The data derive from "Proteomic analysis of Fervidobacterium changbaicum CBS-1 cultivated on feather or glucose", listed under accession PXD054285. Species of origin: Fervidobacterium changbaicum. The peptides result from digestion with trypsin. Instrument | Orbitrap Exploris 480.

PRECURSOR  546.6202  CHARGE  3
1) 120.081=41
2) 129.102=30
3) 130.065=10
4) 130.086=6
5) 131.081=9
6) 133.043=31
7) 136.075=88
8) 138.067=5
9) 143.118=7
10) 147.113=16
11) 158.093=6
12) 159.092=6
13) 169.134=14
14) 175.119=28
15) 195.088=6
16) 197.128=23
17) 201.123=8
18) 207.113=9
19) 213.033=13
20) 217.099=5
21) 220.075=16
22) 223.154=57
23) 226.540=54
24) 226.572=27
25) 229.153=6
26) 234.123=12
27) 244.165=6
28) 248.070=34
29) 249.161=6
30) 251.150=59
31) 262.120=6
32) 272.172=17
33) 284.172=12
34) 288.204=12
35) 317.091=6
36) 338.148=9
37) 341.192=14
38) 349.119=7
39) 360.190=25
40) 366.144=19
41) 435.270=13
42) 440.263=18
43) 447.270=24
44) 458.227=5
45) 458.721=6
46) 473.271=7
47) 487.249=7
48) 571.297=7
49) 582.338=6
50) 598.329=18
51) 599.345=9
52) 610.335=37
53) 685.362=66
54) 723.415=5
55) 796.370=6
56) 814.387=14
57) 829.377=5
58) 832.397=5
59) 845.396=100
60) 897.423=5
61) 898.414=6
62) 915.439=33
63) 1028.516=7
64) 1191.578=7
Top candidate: HIPVYITENMVGHK 99%
Error: -0.5 ppm
Share of listed intensity explained: 45%
Cleavages seen: 10 of 13
Taxon: Fervidobacterium changbaicum
Stretches of unproven order: H1-I2, P3-V4, E8-N9
Fragment annotation:
- Y immonium, 136.075
- b2, 251.150
- a2, 223.154
- b5, 610.335
- y8, 915.439
- y1-H2O, 129.102
- internal-PVY, 360.190
- b4, 447.270
- internal-PV, 197.128
- y4, 440.263
- y1, 147.113
- y7, 814.387
- y3, 341.192
- internal-PV-CO, 169.134
- y2, 284.172
- y5, 571.297
- y9, 1028.516
- y10, 1191.578
- y8-NH3, 898.414
- y1-NH3, 130.086
- a5, 582.338
- internal-GH, 195.088
- y7-H2O, 796.370
- b6, 723.415
- y8++, 458.227
- y8-H2O, 897.423